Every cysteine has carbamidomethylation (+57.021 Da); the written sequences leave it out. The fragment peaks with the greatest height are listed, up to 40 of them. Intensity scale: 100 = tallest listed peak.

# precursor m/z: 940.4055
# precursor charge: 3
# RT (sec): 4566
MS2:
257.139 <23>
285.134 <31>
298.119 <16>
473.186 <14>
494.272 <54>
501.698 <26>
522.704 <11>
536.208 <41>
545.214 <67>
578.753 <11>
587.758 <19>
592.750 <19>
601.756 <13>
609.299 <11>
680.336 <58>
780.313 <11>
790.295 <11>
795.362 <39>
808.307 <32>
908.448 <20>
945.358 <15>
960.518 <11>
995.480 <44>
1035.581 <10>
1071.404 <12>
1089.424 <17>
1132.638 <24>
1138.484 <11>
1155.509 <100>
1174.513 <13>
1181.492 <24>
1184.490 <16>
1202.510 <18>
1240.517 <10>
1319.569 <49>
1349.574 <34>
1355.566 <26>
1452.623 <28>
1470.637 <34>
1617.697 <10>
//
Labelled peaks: 494.272 (y(4)) | 609.299 (y(5) +D) | 680.336 (y(6) +A) | 795.362 (y(7) +D) | 908.448 (y(8) +L) | 995.480 (y(9) +S) | 1155.509 (y(10) +C) | 1470.637 (y(12) +PW[Dioxidation]) | 1617.697 (y(13) +F) | 285.134 (b(2) +HF) | 808.307 (b(6)) | 945.358 (b(7) +H) | 473.186 (b(7)²⁺) | 501.698 (b(8)²⁺ +G) | 1089.424 (b(9) +S) | 545.214 (b(9)²⁺) | 1202.510 (b(10) +I) | 601.756 (b(10)²⁺) | 1349.574 (b(11) +F) | 1138.484 (y(10)-NH3) | 1355.566 (y(11)-H2O) | 1452.623 (y(12)-H2O) | 790.295 (b(6)-H2O) | 1071.404 (b(9)-H2O) | 536.208 (b(9)-H2O²⁺) | 1184.490 (b(10)-H2O) | 592.750 (b(10)-H2O²⁺) | 257.139 (a(2)) | 780.313 (a(6)) | 1174.513 (a(10))
Candidates:
1. HFDCTFHGSIFPW[Dioxidation]CSLDADYVGR 90%
Elemental formula: C126H171N33O38S2
Precursor error: +1.5 ppm
Bond coverage: 14 of 22
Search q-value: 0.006
Residues the ladder does not order: H1-F2, D3-F6, P12-W13, Y20-R23

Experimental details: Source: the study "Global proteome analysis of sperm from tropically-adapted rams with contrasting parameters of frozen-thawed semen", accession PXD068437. The sample was sourced from Ovis aries. The enzyme used for digestion was trypsin. The mass spectrometer used for acquisition was Q Exactive Plus.